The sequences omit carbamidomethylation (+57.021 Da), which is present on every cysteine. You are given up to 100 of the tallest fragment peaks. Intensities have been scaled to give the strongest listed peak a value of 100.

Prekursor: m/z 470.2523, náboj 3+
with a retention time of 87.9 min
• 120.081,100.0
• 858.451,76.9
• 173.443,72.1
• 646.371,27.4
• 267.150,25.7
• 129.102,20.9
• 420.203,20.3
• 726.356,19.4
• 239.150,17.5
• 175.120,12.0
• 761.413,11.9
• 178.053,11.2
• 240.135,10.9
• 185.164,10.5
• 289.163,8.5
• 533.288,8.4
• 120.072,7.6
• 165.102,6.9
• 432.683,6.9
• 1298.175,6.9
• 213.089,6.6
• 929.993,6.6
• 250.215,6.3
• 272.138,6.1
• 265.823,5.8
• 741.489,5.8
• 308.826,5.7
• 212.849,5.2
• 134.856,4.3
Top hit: FFQKPDLLMNR (near certain, 99%)
Mods: none; Calculated mass: 1407.7333 Da; Intensity explained: 55%; Backbone bonds with an ion: 6 of 10; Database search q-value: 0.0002; Source protein: Coiled-coil domain-containing protein 87 (Ccdc87, Q8CDL9); Protein positions: 746-756; Taxon: Mus musculus; Measured neutral mass: 1407.735 Da; Residues the ladder does not order: F1-K4, P5-D6
Annotated peaks:
| m/z | ion |
|---|---|
| 120.081 | imm(F) |
| 175.120 | y1 |
| 213.089 | internal PD |
| 267.150 | y4²⁺ |
| 272.138 | y2-NH3 |
| 289.163 | y2 |
| 420.203 | y3 |
| 533.288 | y4 |
| 646.371 | y5 |
| 858.451 | y7 |

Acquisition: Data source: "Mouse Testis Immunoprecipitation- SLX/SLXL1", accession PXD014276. In terms of species, the sample is from Mus musculus. Immunoprecipitation of SLX/SLXL1 from mouse testis lysate followed by mass spectrometry. Testes from wild type, Slx knockout, Slxl1 knockout and double knockout males were compared to identify interacting proteins. Testis lysate IP with SLX/SLXL1 antibody on protein A Dynabeads, on-bead trypsin digestion, C18 desalting, nano LC (C18 50 cm, 180 min gradient), Orbitrap Fusion, data-dependent CID. Proteins were subjected to digestion with trypsin. The data were collected using HCD fragmentation.